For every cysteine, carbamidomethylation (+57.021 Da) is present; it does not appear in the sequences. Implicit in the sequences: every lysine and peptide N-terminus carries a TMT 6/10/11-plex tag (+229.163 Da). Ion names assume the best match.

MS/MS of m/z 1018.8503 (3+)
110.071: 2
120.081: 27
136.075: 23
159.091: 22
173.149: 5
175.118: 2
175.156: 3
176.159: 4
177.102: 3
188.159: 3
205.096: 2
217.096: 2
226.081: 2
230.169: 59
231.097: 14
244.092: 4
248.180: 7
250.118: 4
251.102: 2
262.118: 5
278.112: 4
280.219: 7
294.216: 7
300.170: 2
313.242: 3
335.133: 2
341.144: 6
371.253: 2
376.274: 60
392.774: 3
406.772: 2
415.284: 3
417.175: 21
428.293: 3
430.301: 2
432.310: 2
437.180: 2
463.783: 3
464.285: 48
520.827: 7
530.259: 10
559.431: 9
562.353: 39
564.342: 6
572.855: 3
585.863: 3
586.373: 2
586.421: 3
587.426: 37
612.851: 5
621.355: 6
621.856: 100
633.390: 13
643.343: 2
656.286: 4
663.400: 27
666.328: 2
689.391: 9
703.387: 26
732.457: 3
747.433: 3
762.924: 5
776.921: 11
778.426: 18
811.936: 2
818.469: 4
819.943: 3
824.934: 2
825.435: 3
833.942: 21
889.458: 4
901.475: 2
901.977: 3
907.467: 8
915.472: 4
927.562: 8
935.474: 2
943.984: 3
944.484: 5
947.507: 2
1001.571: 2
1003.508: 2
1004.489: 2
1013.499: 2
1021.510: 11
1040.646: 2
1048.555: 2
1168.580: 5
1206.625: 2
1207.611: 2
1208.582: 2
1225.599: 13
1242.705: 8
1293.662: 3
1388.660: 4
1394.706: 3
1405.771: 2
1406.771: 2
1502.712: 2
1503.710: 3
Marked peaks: 376.274 = y1 | 562.353 = y2 | 663.400 = y3 | 778.426 = y4 | 907.467 = y5 | 1021.510 = y6 | 1168.580 = y7 | 1225.599 = y8 | 1388.660 = y9 | 1502.712 = y10 | 587.426 = b1 | 294.216 = b1²⁺ | 371.253 = b3²⁺ | 406.772 = b4²⁺ | 927.562 = b5 | 464.285 = b5²⁺ | 1040.646 = b6 | 520.827 = b6²⁺ | 564.342 = b7²⁺ | 1242.705 = b8 | 621.856 = b8²⁺ | 1405.771 = b9 | 703.387 = b9²⁺ | 776.921 = b10²⁺ | 833.942 = b11²⁺ | 915.472 = b12²⁺ | 943.984 = b13²⁺ | 889.458 = y5-H2O | 1003.508 = y6-H2O | 1004.489 = y6-NH3 | 1208.582 = y8-NH3 | 612.851 = b8-H2O²⁺ | 824.934 = b11-H2O²⁺ | 825.435 = b11-NH3²⁺ | 935.474 = b13-NH3²⁺ | 559.431 = a1 | 177.102 = GF-CO internal | 205.096 = GF internal | 226.081 = NE-H2O internal | 244.092 = NE internal | 250.118 = NY-CO internal | 262.118 = FN internal | 278.112 = NY internal | 335.133 = NYG internal | 341.144 = PGAD internal | 120.081 = Imm-F | 136.075 = Imm-Y | 159.091 = Imm-W | 230.169 = cleaved tag | 944.484 = b13²⁺ 13C | 1406.771 = b9 13C | 1503.710 = y10 13C
Rank 1: KPGADLSDYFNYGFNEDTWK (99%)
Chemical formula: C133[13C]12H207N28[15N]3O41 | Monoisotopic mass: 3053.5379 Da | Precursor mass error: -2.9 ppm | Matched intensity: 78% | Bond coverage: 18 of 19 | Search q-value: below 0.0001 | Source protein: Pre-mRNA 3'-end-processing factor FIP1 (Fip1l1, Q9D824) | Residues: 166-185 | Precursor neutral mass: 3053.529 Da

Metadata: The sample is from Mus musculus. The sample: material: CD4+ T cell blasts; extract: streptavidin affinity purification; mixed: p110δ-AviTag vs control pull-down, unstimulated vs TCR-stimulated. The digestion used trypsin. The instrument was Q Exactive Plus, and the fragmentation method was HCD.